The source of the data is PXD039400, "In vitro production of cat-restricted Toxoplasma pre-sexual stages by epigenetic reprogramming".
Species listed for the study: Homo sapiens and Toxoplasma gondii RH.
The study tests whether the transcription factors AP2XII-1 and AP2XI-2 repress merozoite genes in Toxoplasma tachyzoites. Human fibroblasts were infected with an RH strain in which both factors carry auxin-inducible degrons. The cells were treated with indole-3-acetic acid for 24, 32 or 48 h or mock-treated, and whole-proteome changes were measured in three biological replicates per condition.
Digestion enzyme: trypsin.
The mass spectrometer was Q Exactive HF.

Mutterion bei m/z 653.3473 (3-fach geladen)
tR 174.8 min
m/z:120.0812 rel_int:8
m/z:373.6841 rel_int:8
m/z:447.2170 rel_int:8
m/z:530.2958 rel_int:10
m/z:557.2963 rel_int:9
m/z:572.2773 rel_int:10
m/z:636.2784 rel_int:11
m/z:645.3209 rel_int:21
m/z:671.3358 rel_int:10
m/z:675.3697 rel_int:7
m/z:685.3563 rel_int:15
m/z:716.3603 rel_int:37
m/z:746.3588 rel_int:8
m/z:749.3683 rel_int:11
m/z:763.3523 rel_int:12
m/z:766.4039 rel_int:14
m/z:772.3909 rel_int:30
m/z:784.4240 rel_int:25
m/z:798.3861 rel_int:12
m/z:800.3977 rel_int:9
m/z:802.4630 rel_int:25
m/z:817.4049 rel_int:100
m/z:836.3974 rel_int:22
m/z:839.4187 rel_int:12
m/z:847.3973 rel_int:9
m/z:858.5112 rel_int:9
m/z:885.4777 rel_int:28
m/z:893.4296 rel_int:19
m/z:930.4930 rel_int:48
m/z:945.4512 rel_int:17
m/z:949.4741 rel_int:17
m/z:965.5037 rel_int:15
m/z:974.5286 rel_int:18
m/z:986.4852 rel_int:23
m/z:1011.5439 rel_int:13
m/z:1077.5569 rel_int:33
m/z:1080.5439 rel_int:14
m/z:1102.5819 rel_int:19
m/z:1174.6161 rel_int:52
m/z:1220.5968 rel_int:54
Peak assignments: 530.2958 (y5); 645.3209 (y6); 716.3603 (y7); 817.4049 (y8); 930.4930 (y9); 1077.5569 (y10); 1174.6161 (y11); 557.2963 (b5); 671.3358 (b6); 784.4240 (b7); 120.0812 (Imm-F)
Leading candidate: VQTEVNLPFITADQTGPK
Probability: 99%
Also possible: none
Mods: none | Elemental formula: C87H140N22O29 | Monoisotopic mass: 1957.0157 Da | Precursor error: +2.3 ppm | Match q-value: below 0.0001 | Residues whose order the peaks leave open: V1-V5, Q14-K18